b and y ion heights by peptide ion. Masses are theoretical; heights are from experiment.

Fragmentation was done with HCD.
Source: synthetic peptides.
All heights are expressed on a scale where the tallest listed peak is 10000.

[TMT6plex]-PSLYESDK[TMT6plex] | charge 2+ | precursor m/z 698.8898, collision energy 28
{376.276, 10000} "y(1)"
{414.255, 1801} "b(2)"
{491.303, 600} "y(2)"
{527.339, 2400} "b(3)"
{578.335, 2400} "y(3)"
{690.402, 4099} "b(4)"
{707.377, 1500} "y(4)"
{819.445, 1600} "b(5)"
{870.441, 1899} "y(5)"
{906.477, 300} "b(6)"
{983.525, 500} "y(6)"
{1021.504, 3401} "b(7)"
{1070.557, 400} "y(7)"

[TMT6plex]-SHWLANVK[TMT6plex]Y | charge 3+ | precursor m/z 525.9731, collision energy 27
{182.081, 800} "y(1)"
{320.674, 9702} "b(3)²⁺"
{376.729, 400} "y(4)²⁺"
{377.216, 6899} "b(4)²⁺"
{412.734, 5498} "b(5)²⁺"
{454.261, 9902} "b(2)"
{469.756, 6299} "b(6)²⁺"
{519.290, 2200} "b(7)²⁺"
{539.339, 8501} "y(2)"
{561.829, 200} "y(7)²⁺"
{638.407, 2800} "y(3)"
{640.340, 3501} "b(3)"
{752.450, 7202} "y(4)"
{823.488, 10000} "y(5)"
{936.572, 1801} "y(6)"
{938.505, 500} "b(6)"

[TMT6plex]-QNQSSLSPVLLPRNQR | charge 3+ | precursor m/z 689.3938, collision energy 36
{175.119, 5200} "y(1)"
{303.178, 500} "y(2)"
{335.691, 1500} "y(5)²⁺"
{358.229, 3501} "b(1)"
{392.233, 700} "y(6)²⁺"
{417.220, 800} "y(3)"
{448.775, 800} "y(7)²⁺"
{472.272, 1600} "b(2)"
{546.835, 3000} "y(9)²⁺"
{573.322, 300} "y(4)"
{590.352, 1500} "y(10)²⁺"
{600.330, 2500} "b(3)"
{646.893, 1100} "y(11)²⁺"
{670.374, 3401} "y(5)"
{687.362, 2600} "b(4)"
{690.410, 10000} "y(12)²⁺"
{733.926, 1899} "y(13)²⁺"
{774.394, 6802} "b(5)"
{783.458, 900} "y(6)"
{797.955, 1600} "y(14)²⁺"
{825.480, 600} "b(13)²⁺"
{854.976, 5601} "y(15)²⁺"
{882.502, 700} "b(14)²⁺"
{887.478, 4099} "b(6)"
{896.542, 1100} "y(7)"
{946.531, 3999} "b(15)²⁺"
{974.510, 7100} "b(7)"
{1092.664, 2100} "y(9)"
{1170.632, 1899} "b(9)"
{1179.696, 600} "y(10)"
{1283.716, 600} "b(10)"
{1292.780, 300} "y(11)"
{1396.800, 500} "b(11)"

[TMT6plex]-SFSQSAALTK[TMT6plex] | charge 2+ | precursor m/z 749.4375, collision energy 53
{317.202, 10000} "b(1)"
{376.276, 3501} "y(1)"
{464.271, 3999} "b(2)"
{477.323, 1899} "y(2)"
{551.303, 3501} "b(3)"
{590.407, 500} "y(3)"
{679.361, 3101} "b(4)"
{766.393, 2400} "b(5)"
{837.430, 1400} "b(6)"